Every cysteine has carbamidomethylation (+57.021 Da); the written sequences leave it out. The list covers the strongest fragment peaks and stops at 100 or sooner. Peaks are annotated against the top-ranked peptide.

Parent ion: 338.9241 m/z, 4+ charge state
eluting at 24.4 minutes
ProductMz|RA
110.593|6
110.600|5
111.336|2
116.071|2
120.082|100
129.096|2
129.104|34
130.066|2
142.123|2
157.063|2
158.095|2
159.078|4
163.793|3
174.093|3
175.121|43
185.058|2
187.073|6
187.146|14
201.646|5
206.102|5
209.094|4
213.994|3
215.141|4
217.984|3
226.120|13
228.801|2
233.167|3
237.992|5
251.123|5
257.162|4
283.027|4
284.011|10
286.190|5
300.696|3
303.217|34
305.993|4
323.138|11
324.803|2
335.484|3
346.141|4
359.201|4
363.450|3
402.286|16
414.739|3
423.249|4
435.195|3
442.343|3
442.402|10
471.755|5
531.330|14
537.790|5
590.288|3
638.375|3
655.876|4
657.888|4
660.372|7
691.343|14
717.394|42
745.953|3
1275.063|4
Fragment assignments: 175.121 y1 +R, 303.217 y2 +K, 402.286 y3 +V, 201.646 y3++, 531.330 y4 +E, 660.372 y5 +E, 717.394 y6 +G, 359.201 y6++, 423.249 y7++ +K, 537.790 y9++ +N(deam)N, 158.095 y1-NH3, 286.190 y2-NH3, 257.162 y4-H2O++, 414.739 y7-NH3++, 471.755 y8-NH3++, 251.123 a2, 159.078 internal-GE-CO, 187.073 internal-GE, 120.082 imm. F
Likeliest peptide: MFN(deam)NKGEEVKR [0.55] / MFNN(deam)KGEEVKR [0.40]
The peaks do not settle the modification site.
Protein: Protein OSCP1 (OSCP1, Q8WVF1)
Position in protein: 218-228

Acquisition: The biological material was derived from Homo sapiens. For digestion, trypsin was used. The fragmentation method was HCD.